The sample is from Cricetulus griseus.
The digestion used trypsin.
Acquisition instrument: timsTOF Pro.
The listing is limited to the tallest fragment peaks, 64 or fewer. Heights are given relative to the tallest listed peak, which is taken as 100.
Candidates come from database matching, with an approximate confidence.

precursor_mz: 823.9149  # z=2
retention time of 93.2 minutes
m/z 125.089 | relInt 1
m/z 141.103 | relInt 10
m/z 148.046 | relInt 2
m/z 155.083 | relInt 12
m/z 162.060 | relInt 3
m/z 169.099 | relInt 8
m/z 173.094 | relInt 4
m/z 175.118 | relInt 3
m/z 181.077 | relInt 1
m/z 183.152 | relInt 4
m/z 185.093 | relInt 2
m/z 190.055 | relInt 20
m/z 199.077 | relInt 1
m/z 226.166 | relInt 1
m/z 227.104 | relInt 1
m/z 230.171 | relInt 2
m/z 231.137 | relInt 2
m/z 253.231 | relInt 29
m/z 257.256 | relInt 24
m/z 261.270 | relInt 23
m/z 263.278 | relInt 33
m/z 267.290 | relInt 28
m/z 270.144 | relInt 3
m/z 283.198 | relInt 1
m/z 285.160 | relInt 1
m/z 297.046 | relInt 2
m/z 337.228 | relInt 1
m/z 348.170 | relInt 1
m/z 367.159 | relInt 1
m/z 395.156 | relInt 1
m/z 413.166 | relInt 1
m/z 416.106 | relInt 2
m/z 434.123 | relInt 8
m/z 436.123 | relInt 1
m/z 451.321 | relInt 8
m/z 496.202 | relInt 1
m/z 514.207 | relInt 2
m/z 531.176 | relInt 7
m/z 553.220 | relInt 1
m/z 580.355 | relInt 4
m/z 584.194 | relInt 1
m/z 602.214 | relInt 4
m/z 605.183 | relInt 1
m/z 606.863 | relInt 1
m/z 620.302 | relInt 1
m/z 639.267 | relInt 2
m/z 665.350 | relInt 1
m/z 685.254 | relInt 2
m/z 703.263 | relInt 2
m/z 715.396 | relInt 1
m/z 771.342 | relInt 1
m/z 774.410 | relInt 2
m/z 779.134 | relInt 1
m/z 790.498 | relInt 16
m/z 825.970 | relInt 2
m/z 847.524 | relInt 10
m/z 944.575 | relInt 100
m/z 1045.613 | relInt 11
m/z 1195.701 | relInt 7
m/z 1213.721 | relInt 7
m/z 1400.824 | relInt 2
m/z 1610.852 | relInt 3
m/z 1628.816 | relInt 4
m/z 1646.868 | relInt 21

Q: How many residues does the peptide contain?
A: Residue count: 12.

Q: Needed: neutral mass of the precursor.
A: 1645.815 Da. Working: subtract the proton mass 1.00728 from the m/z, then multiply by 2.

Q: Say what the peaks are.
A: 451.321 [y1 +K(tmtpro)]; 790.498 [y4 +PLE]; 847.524 [y5 +G]; 944.575 [y6 +P]; 1045.613 [y7 +T]; 1213.721 [y9 +PA]; 190.055 [b1 +(ac)-M(ox)]; 434.123 [b3 +ED]; 531.176 [b4 +P]; 602.214 [b5 +A]; 703.263 [b6 +T]; 1195.701 [y9-H2O]; 639.267 [b6-CH4SO]; 685.254 [b6-H2O]; 162.060 [a1]; 141.103 [internal-PA-CO]; 155.083 [internal-PG]; 169.099 [internal-PA]; 173.094 [internal-AT]; 270.144 [internal-PAT]; 413.166 [internal-EDPA]

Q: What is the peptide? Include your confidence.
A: {"(ac)-M(ox)EDPATPGPLEK(tmtpro)": "99%"}

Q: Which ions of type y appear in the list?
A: y1, y4, y5, y6, y7 and y9.

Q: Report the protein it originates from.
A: Expressed sequence AU022252 (LOC100754108, A0A3L7I7Y7), residues 1 to 12; the same sequence is also encoded elsewhere (other genes: 1).

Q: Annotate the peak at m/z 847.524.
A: m/z 847.524 is identified as y5, representing the last 5 residues (GPLEK), charge 1+.

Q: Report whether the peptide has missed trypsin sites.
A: It has none.